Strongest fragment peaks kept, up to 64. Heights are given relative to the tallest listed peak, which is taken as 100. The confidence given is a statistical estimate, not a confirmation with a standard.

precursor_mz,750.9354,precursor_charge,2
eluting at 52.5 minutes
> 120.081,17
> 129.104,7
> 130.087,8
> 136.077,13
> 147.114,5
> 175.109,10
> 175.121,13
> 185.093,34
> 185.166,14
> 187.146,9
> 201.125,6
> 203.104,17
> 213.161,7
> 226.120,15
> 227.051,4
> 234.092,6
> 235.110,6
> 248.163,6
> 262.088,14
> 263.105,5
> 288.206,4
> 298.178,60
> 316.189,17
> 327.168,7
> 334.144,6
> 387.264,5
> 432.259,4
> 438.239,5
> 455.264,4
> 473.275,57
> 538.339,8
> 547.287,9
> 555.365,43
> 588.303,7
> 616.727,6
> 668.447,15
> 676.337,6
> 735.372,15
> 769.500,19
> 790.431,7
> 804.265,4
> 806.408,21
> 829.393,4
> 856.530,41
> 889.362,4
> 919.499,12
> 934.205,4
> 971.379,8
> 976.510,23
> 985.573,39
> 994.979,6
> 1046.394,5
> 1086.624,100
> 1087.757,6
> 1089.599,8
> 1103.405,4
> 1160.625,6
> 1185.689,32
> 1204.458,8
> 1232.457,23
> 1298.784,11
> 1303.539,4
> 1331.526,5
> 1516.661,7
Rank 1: TTLVTESTLPGILR
Confidence: almost certain
Chemical formula: C66H117N17O22
Monoisotopic mass: 1499.8559 Da
Mass error: +0.2 ppm
Matched intensity: 54%
Observed mass: 1499.856 Da
Marked peaks: a2+ = 175.109, y1+ = 175.121, b2-H2O+ = 185.093, int LV-CO = 185.166, int VT = 201.125, b2+ = 203.104, int LV = 213.161, y2+ = 288.206, b3-H2O+ = 298.178, b3+ = 316.189, y5-NH3+ = 538.339, y5+ = 555.365, y6+ = 668.447, y7+ = 769.500, y8+ = 856.530, y9+ = 985.573, y10+ = 1086.624, y11+ = 1185.689, y12+ = 1298.784

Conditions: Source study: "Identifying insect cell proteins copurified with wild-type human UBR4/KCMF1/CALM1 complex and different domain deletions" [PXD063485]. This one is from Trichoplusia ni. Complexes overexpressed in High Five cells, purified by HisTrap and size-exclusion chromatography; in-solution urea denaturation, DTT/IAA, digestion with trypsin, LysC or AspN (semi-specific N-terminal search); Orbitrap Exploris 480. enzyme=trypsin. How were the spectra acquired? On Orbitrap Exploris 480, using HCD.